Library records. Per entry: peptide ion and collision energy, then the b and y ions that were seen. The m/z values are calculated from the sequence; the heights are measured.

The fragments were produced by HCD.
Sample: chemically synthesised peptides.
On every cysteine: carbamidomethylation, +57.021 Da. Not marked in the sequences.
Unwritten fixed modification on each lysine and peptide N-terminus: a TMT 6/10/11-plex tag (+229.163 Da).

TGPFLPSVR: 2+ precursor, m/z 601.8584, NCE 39
175.119 100 y1
274.187 9 y2
331.218 40 b1
361.219 3 y3
388.239 35 b2
458.272 33 y4
485.292 2 b3
571.356 7 y5
632.361 59 b4
745.445 49 b5
815.477 13 y7
842.497 2 b6
872.499 25 y8
929.529 10 b7
1028.598 7 b8

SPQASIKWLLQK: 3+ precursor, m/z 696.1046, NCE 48
317.202 100 b1
376.276 70 y1
504.334 50 y2
542.314 35 b3
585.866 29 b7++
613.351 32 b4
617.418 51 y3
678.906 11 b8++
700.383 45 b5
730.502 26 y4
735.448 7 b9++
813.467 17 b6
885.556 3 y11++
916.582 21 y5

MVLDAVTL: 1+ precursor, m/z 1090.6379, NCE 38
233.150 2 y2
361.211 68 b1
460.279 49 b2
573.363 16 b3
688.390 100 b4
730.435 2 y7
759.427 35 b5
858.496 8 b6
959.543 2 b7

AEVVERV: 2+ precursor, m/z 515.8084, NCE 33
118.086 62 y1
274.187 59 y2
301.207 22 b1
430.250 41 b2
457.269 100 b6++
502.298 13 y4
529.318 70 b3
601.367 33 y5
628.387 78 b4
730.409 20 y6
757.429 80 b5

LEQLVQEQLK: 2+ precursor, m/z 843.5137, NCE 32
343.254 62 b1
376.276 98 y1
472.297 83 b2
489.360 45 y2
600.355 83 b3
617.418 56 y3
713.440 100 b4
746.461 53 y4
812.508 99 b5
874.520 97 y5
940.567 47 b6
973.588 73 y6
1069.609 50 b7
1086.672 43 y7
1197.668 50 b8
1214.731 40 y8
1310.752 32 b9
1343.773 45 y9

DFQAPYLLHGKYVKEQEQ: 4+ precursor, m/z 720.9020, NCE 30
147.076 4 y1
345.197 7 b1
492.266 7 b2
568.654 44 y10+++
576.999 9 b11+++
606.349 16 y11+++
620.324 31 b3
631.354 5 b12+++
644.044 9 y12+++
657.856 11 b9++
664.377 9 b13+++
686.367 5 b10++
691.361 83 b4
730.749 28 y14+++
754.428 3 y15+++
755.438 9 y8++
783.463 11 b14+++
783.948 97 y9++
788.414 2 b5
826.477 4 b15+++
846.137 1 y17+++
852.478 100 y10++
890.478 8 y5
909.020 39 y11++
951.477 38 b6
965.562 17 y12++
989.547 3 y6
1047.093 9 y13++
1064.561 21 b7
1095.620 15 y14++
1131.138 2 y15++
1152.610 4 y7
1177.646 17 b8

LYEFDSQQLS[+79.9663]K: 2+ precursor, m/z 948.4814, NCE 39
343.254 100 b1
376.276 45 y1
506.318 42 b2
635.360 63 b3
782.429 14 b4
897.456 67 b5
984.488 15 b6
1112.546 14 b7
1240.605 9 b8
1353.689 2 b9

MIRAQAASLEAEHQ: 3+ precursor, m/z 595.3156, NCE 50
147.076 43 y1
284.135 36 y2
315.702 13 b3++
351.220 7 b4++
361.211 44 b1
415.249 14 b5++
450.768 23 b6++
474.295 29 b2
486.287 39 b7++
529.803 100 b8++
586.345 30 b9++
613.258 4 y5
630.396 7 b3
650.866 35 b10++
701.433 13 b4
829.492 3 b5
900.529 6 b6
971.566 8 b7
1058.598 21 b8
1171.682 5 b9

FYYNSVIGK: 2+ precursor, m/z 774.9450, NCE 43
376.276 24 y1
377.239 100 b1
433.297 58 y2
540.302 51 b2
546.381 35 y3
645.450 9 y4
703.365 18 b3
732.482 14 y5
817.408 23 b4
846.525 6 y6
904.440 20 b5
1003.509 7 b6
1009.588 3 y7
1116.593 2 b7
1172.651 2 y8
1173.614 1 b8

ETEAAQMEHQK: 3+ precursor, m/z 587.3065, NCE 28
321.200 100 y3++
376.276 79 y1
385.722 13 y4++
451.242 28 y5++
504.334 96 y2
586.308 16 y8++
589.303 14 b3
628.793 70 b9++
641.393 67 y3
660.340 24 b4
692.822 63 b10++
701.353 18 y10++
731.377 32 b5
770.436 27 y4
859.436 74 b6
901.476 14 y5
1119.519 39 b8

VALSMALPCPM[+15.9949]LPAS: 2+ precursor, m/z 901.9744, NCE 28
274.140 42 y3
329.239 2 b1
387.224 8 y4
400.276 2 b2
513.360 4 b3
600.392 3 b4
631.312 20 y6
731.432 6 b5
802.469 29 b6
888.395 15 y8
915.553 100 b7
1001.479 1 y9
1172.637 27 b9
1416.725 3 b11
1529.809 10 b12